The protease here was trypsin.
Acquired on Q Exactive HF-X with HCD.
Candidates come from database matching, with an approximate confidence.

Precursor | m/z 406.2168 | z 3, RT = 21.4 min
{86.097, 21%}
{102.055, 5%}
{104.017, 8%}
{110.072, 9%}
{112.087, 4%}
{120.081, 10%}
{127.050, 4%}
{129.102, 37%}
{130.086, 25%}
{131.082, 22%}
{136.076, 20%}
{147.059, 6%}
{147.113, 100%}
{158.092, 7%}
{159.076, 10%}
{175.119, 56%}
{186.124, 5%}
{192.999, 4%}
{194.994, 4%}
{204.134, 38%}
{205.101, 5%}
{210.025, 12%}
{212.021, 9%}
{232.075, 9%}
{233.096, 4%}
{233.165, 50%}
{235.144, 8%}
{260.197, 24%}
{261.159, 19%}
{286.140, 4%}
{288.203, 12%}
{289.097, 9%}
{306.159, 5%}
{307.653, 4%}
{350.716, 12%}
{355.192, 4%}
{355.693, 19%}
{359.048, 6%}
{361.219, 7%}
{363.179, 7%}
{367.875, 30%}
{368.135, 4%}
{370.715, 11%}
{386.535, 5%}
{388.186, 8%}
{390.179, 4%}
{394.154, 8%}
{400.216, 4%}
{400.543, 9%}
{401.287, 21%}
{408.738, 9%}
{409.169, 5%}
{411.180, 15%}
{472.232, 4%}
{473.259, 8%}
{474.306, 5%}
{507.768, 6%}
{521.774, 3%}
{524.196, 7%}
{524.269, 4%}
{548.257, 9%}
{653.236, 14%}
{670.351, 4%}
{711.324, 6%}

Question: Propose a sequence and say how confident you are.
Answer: DREGRELSVR
Estimated probability: 99%

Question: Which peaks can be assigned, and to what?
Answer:
175.119 y1
367.875 y9^3+
86.097 immonium L/I
400.543 precursor-17^3+
408.738 y7^2+
473.259 y8^2+
361.219 y3
158.092 y1-17
474.306 y4
102.055 immonium E
112.087 immonium R-17
400.216 precursor-18^3+
472.232 b8^2+
307.653 b5^2+
521.774 b9^2+